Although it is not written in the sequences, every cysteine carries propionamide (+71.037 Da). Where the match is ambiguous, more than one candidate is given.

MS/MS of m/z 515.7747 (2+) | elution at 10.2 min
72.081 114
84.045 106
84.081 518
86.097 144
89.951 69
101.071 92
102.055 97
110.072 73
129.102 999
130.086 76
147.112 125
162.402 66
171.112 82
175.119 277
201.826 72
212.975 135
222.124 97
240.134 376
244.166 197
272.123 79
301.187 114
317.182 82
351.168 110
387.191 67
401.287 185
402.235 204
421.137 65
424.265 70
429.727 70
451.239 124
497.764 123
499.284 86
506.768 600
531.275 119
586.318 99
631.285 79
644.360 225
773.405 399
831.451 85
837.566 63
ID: EKELETGPK
Est. probability: 99%
Theoretical neutral mass: 1029.5342 Da
Error: +0.6 ppm
Explained intensity: 65%
Protein match: Src substrate cortactin (CTTN, Q1RMR3)
Location: 71-79
Species: Bos taurus
Observed mass: 1029.535 Da
Peak assignments: y1-H2O (129.102) | parent-H2O^2 (506.768) | immonium K-NH3 (84.081) | y7 (773.405) | b2-H2O (240.134) | y6 (644.360) | y4 (402.235) | y2 (244.166) | immonium L/I (86.097) | y1 (147.112) | y5 (531.275) | y3 (301.187) | immonium E-H2O (84.045) | a1 (102.055) | y1-NH3 (130.086) | b3 (387.191)

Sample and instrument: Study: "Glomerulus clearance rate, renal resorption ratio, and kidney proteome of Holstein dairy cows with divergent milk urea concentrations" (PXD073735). The origin of the sample is Bos taurus. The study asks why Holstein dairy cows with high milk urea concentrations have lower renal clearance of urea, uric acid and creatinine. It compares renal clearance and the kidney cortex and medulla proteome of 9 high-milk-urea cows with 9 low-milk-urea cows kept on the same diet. The sample: strain: German Holstein; material: kidney cortex and medulla; medium: total mixed ration, 15% crude protein. Proteins were digested with trypsin. Instrument: Q Exactive HF.